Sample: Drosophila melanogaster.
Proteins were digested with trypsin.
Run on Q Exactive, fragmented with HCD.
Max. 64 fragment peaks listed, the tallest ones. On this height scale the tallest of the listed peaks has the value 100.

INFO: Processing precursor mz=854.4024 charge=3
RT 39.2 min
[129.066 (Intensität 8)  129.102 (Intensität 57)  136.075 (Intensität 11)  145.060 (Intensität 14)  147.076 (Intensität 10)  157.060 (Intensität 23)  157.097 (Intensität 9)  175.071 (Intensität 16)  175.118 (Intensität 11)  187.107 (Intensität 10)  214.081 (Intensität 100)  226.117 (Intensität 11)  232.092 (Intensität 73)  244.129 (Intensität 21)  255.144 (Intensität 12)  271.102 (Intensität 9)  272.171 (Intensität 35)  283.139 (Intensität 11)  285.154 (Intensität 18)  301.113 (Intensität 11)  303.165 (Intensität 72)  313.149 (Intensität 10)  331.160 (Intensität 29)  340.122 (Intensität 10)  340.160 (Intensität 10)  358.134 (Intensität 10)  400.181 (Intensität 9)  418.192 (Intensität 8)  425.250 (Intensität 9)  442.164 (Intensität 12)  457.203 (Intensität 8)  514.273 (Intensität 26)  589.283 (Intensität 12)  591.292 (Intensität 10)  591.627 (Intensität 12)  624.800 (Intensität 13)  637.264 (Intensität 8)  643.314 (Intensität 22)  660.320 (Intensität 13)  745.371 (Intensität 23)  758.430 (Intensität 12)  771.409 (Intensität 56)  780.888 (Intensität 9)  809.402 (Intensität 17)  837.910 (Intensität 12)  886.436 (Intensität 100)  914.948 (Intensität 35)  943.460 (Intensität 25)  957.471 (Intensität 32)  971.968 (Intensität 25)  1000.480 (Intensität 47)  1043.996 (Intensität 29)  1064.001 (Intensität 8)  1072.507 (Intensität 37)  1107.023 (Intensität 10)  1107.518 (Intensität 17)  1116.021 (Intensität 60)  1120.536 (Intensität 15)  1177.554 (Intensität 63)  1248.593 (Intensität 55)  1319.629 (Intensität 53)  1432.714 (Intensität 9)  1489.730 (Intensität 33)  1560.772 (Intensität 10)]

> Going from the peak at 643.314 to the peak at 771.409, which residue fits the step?
Between the peaks lies a gap of 128.095, matching lysine (K), for which the residue mass is 128.095.

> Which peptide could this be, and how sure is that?
1) SSGVSGSGGGGPGGAGLAAGYADKENQPR, near certain, 99%

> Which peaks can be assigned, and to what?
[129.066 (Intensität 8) [GA internal]  129.102 (Intensität 57) [GV-CO internal]  136.075 (Intensität 11) [imm(Y)]  145.060 (Intensität 14) [SG internal]  147.076 (Intensität 10) [a2+]  157.060 (Intensität 23) [b2-H2O+]  157.097 (Intensität 9) [GV internal]  175.071 (Intensität 16) [b2+]  175.118 (Intensität 11) [y1+]  187.107 (Intensität 10) [VS internal]  214.081 (Intensität 100) [b3-H2O+]  226.117 (Intensität 11) [QP internal]  232.092 (Intensität 73) [b3+]  244.129 (Intensität 21) [DK internal]  255.144 (Intensität 12) [y2-NH3+]  271.102 (Intensität 9) [unknown]  272.171 (Intensität 35) [y2+]  283.139 (Intensität 11) [PGGA internal]  285.154 (Intensität 18) [unknown]  301.113 (Intensität 11) [unknown]  303.165 (Intensität 72) [a4+]  313.149 (Intensität 10) [b4-H2O+]  331.160 (Intensität 29) [b4+]  340.122 (Intensität 10) [unknown]  340.160 (Intensität 10) [NQP internal]  358.134 (Intensität 10) [unknown]  400.181 (Intensität 9) [b5-H2O+]  418.192 (Intensität 8) [b5+]  425.250 (Intensität 9) [unknown]  442.164 (Intensität 12) [unknown]  457.203 (Intensität 8) [b6-H2O+]  514.273 (Intensität 26) [y4+]  589.283 (Intensität 12) [y10++]  591.292 (Intensität 10) [unknown]  591.627 (Intensität 12) [unknown]  624.800 (Intensität 13) [y11++]  637.264 (Intensität 8) [unknown]  643.314 (Intensität 22) [y5+]  660.320 (Intensität 13) [y12++]  745.371 (Intensität 23) [y14++]  758.430 (Intensität 12) [unknown]  771.409 (Intensität 56) [y6+]  780.888 (Intensität 9) [y15++]  809.402 (Intensität 17) [y16++]  837.910 (Intensität 12) [y17++]  886.436 (Intensität 100) [y7+]  914.948 (Intensität 35) [y19++]  943.460 (Intensität 25) [y20++]  957.471 (Intensität 32) [y8+]  971.968 (Intensität 25) [y21++]  1000.480 (Intensität 47) [y22++]  1043.996 (Intensität 29) [y23++]  1064.001 (Intensität 8) [y24-NH3++]  1072.507 (Intensität 37) [y24++]  1107.023 (Intensität 10) [y25-H2O++]  1107.518 (Intensität 17) [y25-NH3++]  1116.021 (Intensität 60) [y25++]  1120.536 (Intensität 15) [y9+]  1177.554 (Intensität 63) [y10+]  1248.593 (Intensität 55) [y11+]  1319.629 (Intensität 53) [y12+]  1432.714 (Intensität 9) [y13+]  1489.730 (Intensität 33) [y14+]  1560.772 (Intensität 10) [y15+]]

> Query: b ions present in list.
b2, b3, b4 and b5.

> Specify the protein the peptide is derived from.
Zinc finger protein swm (swm, Q9VIV2), residues 204 to 232.

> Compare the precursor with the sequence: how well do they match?
The error is -1.9 ppm, given a calculated m/z of 854.4040.

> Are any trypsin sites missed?
1 (after K24).